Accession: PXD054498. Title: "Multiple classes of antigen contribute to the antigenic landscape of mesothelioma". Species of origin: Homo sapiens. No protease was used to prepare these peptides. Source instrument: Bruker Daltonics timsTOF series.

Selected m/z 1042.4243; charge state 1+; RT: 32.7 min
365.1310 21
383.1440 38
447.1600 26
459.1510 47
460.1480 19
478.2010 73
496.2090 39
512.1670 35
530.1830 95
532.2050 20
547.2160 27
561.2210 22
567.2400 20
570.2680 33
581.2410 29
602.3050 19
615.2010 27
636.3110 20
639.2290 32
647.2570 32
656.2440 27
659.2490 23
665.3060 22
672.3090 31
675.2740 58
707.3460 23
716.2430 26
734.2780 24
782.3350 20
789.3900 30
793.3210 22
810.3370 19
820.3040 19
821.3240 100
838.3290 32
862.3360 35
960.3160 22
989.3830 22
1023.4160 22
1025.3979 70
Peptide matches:
1. QESMAQYW: 99%
Formula: C46H63N11O15S
Precursor mass error: -5.3 ppm
Matched intensity: 47%
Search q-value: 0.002
Measured neutral mass: 1041.417 Da
Stretches of unproven order: Q1-M4
Annotation: 821.3240 b7-NH3 | 530.1830 b5-NH3 | 478.2010 y3-H2O | 1025.3979 precursor-NH3 | 675.2740 b6 | 459.1510 b4-NH3 | 496.2090 y3 | 838.3290 b7 | 547.2160 b5 | 567.2400 y4 | 810.3370 a7 | 460.1480 b4-NH3 isotope | 820.3040 b7-H2O